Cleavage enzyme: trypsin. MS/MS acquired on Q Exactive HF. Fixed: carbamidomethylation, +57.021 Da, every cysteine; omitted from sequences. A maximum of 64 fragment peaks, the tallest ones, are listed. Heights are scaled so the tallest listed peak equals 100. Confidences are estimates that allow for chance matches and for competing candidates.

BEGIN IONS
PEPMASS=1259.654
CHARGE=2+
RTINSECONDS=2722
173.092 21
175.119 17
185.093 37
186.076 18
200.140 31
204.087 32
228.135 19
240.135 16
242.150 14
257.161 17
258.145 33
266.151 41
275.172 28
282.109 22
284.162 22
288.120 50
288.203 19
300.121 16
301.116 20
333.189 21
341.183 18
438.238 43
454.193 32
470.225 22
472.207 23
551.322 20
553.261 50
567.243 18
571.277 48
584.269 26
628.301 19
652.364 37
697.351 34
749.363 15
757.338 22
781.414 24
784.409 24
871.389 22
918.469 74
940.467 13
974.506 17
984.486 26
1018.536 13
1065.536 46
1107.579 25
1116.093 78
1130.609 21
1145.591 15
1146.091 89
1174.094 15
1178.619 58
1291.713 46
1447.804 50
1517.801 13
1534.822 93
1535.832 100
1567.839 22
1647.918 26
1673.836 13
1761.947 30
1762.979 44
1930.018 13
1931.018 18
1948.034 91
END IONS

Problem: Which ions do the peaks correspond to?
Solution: {"275.172": "y2", "438.238": "y3", "551.322": "y4", "652.364": "y5", "781.414": "y6", "918.469": "y7", "1065.536": "y8", "1178.619": "y9", "1291.713": "y10", "1447.804": "y12", "1534.822": "y13", "1647.918": "y14", "1761.947": "y15", "1948.034": "y17", "974.506": "y17++", "1116.093": "y20++", "173.092": "b2", "288.120": "b3", "472.207": "b5", "571.277": "b6", "628.301": "b7", "757.338": "b8", "871.389": "b9", "984.486": "b19++", "257.161": "y2-H2O", "258.145": "y2-NH3", "1517.801": "y13-NH3", "1930.018": "y17-H2O", "1931.018": "y17-NH3", "1107.579": "y20-NH3++", "454.193": "b5-H2O", "553.261": "b6-H2O", "185.093": "int. PS", "200.140": "int. NI-CO", "228.135": "int. NI", "266.151": "int. PSV-H2O", "282.109": "int. DPS-H2O", "284.162": "int. PSV", "300.121": "int. DPS", "301.116": "int. GEN", "341.183": "int. PSVG", "470.225": "int. PSVGE", "584.269": "int. PSVGEN", "1535.832": "y13 isotope"}

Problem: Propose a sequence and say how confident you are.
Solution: TADPSVGENISGVILFHETLYQK
How sure: near certain, 99%